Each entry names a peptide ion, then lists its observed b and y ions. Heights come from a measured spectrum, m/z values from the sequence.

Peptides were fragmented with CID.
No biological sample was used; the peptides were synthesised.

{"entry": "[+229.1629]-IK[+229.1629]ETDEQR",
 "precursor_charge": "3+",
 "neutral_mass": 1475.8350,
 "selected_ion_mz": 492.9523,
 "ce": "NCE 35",
 "mz_array": [175.12, 303.18, 343.25, 350.76, 415.28, 432.22, 465.80, 523.32, 567.80, 587.84, 648.29, 651.87, 829.55],
 "intensity_array": [7, 58, 2, 4, 16, 25, 7, 100, 6, 96, 4, 20, 2],
 "ion": ["y1", "y2", "b1", "b2^2+", "b3^2+", "y3", "b4^2+", "b5^2+", "y7^2+", "b6^2+", "y5", "b7^2+", "b3"]}

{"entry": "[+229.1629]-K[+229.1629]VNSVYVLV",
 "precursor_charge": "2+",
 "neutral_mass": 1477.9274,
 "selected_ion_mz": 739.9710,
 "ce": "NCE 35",
 "mz_array": [444.29, 493.30, 575.36, 624.89, 681.43, 986.64, 1149.70, 1248.77],
 "intensity_array": [2, 8, 45, 100, 77, 3, 2, 2],
 "ion": ["b4^2+", "y4", "b6^2+", "b7^2+", "b8^2+", "b5", "b6", "b7"]}

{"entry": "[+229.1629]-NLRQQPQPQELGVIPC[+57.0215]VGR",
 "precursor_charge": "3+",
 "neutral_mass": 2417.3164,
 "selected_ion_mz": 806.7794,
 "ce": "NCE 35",
 "mz_array": [294.65, 307.20, 331.21, 344.21, 371.23, 400.73, 429.24, 435.26, 457.30, 483.79, 491.24, 547.82, 588.29, 596.34, 613.40, 614.33, 660.37, 662.86, 701.38, 724.89, 726.89, 741.46, 775.41, 781.44, 800.44, 809.95, 839.44, 857.47, 859.48, 869.52, 903.47, 916.02, 964.55, 966.57, 970.55, 981.52, 1038.06, 1044.56, 1094.10, 1094.63, 1099.59, 1122.61, 1227.65, 1324.70, 1549.82],
 "intensity_array": [2, 2, 4, 4, 4, 2, 4, 7, 4, 4, 4, 67, 44, 13, 2, 6, 26, 20, 26, 46, 6, 7, 100, 48, 20, 19, 6, 52, 37, 20, 2, 56, 6, 7, 33, 4, 7, 6, 2, 44, 19, 13, 6, 31, 4],
 "ion": ["y5^2+", "b3^2+", "y3", "b1", "b4^2+", "y7^2+", "y8^2+", "b5^2+", "b2", "b6^2+", "y4", "b7^2+", "y5", "b8^2+", "b3", "y11^2+", "b9^2+", "y12^2+", "y6", "b10^2+", "y13^2+", "b4", "y14^2+", "b11^2+", "y7", "b12^2+", "y15^2+", "y8", "b13^2+", "b5", "y16^2+", "b14^2+", "b15^2+", "b6", "y9", "y17^2+", "y18^2+", "b16^2+", "b17^2+", "b7", "y10", "b18^2+", "y11", "y12", "y14"]}

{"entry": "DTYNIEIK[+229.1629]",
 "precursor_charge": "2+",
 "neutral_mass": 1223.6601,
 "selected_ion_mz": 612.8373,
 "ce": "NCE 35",
 "mz_array": [217.08, 376.28, 380.15, 489.36, 494.19, 504.80, 555.32, 607.27, 618.40, 731.49, 736.31, 845.53, 849.40],
 "intensity_array": [1, 100, 3, 66, 22, 24, 2, 5, 64, 21, 31, 14, 40],
 "ion": ["b2", "y1", "b3", "y2", "b4", "y6^2+", "y7^2+", "b5", "y3", "y4", "b6", "y5", "b7"]}

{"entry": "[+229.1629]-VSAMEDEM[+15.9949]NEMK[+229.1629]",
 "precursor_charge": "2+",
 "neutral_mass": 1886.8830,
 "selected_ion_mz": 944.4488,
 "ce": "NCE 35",
 "mz_array": [329.24, 376.28, 416.27, 487.31, 507.32, 571.26, 618.35, 635.78, 636.36, 736.82, 747.39, 750.40, 780.33, 862.42, 897.44, 991.46, 1026.48, 1138.50, 1141.51, 1252.54, 1270.55, 1381.58, 1401.59, 1472.63, 1512.62, 1559.66],
 "intensity_array": [18, 25, 12, 17, 26, 1, 19, 2, 8, 1, 33, 15, 1, 100, 16, 27, 52, 7, 21, 6, 12, 19, 12, 6, 12, 25],
 "ion": ["b1", "y1", "b2", "b3", "y2", "y7^2+", "b4", "y8^2+", "y3", "y10^2+", "b5", "y4", "y11^2+", "b6", "y5", "b7", "y6", "b8", "y7", "b9", "y8", "b10", "y9", "y10", "b11", "y11"]}